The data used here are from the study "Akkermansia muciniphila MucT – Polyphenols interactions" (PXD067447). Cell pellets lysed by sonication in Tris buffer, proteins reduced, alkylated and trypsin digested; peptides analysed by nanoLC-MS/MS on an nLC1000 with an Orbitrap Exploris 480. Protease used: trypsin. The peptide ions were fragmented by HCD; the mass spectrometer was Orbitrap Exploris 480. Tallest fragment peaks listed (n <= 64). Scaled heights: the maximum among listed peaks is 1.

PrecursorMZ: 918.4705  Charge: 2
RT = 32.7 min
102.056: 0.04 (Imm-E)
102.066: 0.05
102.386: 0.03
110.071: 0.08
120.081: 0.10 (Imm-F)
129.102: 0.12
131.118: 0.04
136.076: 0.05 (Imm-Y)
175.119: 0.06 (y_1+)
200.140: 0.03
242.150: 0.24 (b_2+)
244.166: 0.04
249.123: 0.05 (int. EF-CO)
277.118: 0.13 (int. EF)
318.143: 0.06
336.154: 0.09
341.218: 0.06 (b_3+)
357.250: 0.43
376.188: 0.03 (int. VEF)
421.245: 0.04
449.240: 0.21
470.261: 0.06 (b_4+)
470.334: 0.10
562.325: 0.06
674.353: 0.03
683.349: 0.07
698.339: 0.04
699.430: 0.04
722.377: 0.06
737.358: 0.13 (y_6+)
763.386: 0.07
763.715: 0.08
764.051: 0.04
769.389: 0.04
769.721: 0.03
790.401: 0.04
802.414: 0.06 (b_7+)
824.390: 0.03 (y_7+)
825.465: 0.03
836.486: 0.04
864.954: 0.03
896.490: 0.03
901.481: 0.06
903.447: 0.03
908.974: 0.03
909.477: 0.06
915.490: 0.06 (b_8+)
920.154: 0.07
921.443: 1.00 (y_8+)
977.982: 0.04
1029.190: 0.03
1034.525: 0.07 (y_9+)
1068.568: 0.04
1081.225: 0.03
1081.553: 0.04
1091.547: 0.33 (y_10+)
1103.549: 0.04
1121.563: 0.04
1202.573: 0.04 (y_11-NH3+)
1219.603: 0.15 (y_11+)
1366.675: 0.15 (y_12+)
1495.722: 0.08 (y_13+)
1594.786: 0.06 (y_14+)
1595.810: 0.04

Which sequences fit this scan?
1. LQVEFQGLPSPSSYQR | secure

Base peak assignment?
At m/z 921.443: y_8+, corresponding to the last 8 residues (PSPSSYQR), charge 1+.